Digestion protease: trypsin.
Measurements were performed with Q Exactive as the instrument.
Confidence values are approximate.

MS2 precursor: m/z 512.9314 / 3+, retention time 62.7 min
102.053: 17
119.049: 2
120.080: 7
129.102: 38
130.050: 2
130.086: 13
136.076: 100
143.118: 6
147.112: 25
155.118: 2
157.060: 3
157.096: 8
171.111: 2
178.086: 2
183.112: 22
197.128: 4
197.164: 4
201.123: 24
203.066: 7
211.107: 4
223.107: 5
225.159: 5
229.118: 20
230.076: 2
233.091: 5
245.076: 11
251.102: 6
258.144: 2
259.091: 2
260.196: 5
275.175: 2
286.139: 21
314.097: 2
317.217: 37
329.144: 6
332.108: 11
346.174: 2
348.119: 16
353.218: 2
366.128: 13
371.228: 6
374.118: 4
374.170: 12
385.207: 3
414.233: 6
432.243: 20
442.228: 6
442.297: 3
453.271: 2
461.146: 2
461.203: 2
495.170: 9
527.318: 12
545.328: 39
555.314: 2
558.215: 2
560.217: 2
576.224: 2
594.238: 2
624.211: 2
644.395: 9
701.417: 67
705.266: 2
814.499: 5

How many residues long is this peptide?
14 residues long.

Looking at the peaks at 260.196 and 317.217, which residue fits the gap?
The gap is 57.021, which matches glycine (G), residue mass 57.021.

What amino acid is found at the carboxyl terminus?
It is lysine (K).

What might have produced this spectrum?
EVYSDEIGVLDGIK - 99%

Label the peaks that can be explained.
147.112 y1 | 260.196 y2 | 317.217 y3 | 432.243 y4 | 545.328 y5 | 644.395 y6 | 701.417 y7 | 814.499 y8 | 229.118 b2 | 594.238 b5 | 129.102 y1-H2O | 130.086 y1-NH3 | 414.233 y4-H2O | 527.318 y5-H2O | 211.107 b2-H2O | 374.170 b3-H2O | 461.203 b4-H2O | 576.224 b5-H2O | 705.266 b6-H2O | 102.053 a1 | 201.123 a2 | 143.118 internal-IG-CO | 157.096 internal-GV | 171.111 internal-IG | 203.066 internal-SD | 223.107 internal-YS-CO | 233.091 internal-YS-H2O | 245.076 internal-DE | 251.102 internal-YS | 286.139 internal-LDG | 314.097 internal-SDE-H2O | 332.108 internal-SDE | 348.119 internal-YSD-H2O | 366.128 internal-YSD | 385.207 internal-GVLD | 495.170 internal-YSDE | 136.076 imm. Y

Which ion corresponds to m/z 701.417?
At m/z 701.417: y7, corresponding to the last 7 residues (GVLDGIK), charge 1+.

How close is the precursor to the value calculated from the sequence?
Against the calculated m/z of 512.9312, the error is +0.3 ppm.